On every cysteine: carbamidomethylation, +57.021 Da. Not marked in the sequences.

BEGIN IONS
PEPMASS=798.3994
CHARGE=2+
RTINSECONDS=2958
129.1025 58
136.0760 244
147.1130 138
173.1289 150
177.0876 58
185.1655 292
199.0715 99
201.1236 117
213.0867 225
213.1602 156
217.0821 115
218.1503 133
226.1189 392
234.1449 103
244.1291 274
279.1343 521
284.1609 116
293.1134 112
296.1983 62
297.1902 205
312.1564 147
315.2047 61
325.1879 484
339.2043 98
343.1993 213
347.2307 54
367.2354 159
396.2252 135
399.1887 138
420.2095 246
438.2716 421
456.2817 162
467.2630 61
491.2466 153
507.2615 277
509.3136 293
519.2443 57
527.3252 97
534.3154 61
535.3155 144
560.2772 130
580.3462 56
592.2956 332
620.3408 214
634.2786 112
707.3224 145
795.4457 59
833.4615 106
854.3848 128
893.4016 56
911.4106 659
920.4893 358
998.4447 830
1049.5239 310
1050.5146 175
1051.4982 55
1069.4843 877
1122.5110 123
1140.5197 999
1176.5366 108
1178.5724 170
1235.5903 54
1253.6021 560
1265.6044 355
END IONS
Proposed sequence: AATVLAASGFDTASDAK
Chance of being right: 0.99
Modified residues: none
Formula: C68H110N18O26
Error: +0.2 ppm
Backbone bonds with an ion: 13 of 16
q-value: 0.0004
Neutral mass: 1594.784 Da
Peak labels: y1 +K = 147.1130, y2 +A = 218.1503, y4 +SD = 420.2095, y5 +A = 491.2466, y6 +T = 592.2956, y7 +D = 707.3224, y8 +F = 854.3848, y9 +G = 911.4106, y10 +S = 998.4447, y11 +A = 1069.4843, y12 +A = 1140.5197, y13 +L = 1253.6021, b3 +AAT = 244.1291, b4 +V = 343.1993, b5 +L = 456.2817, b6 +A = 527.3252, y1-H2O = 129.1025, y2-NH3 = 201.1236, y9-H2O = 893.4016, y12-H2O = 1122.5110, y13-H2O = 1235.5903, b3-H2O = 226.1189, b4-H2O = 325.1879, b5-H2O = 438.2716, b6-H2O = 509.3136, b7-H2O = 580.3462, a4 = 315.2047, VL-CO internal = 185.1655, DT-H2O internal = 199.0715, VL internal = 213.1602, DT internal = 217.0821

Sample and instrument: The sample was digested using trypsin. The mass spectrometer used was Q Exactive, with HCD as the fragmentation method.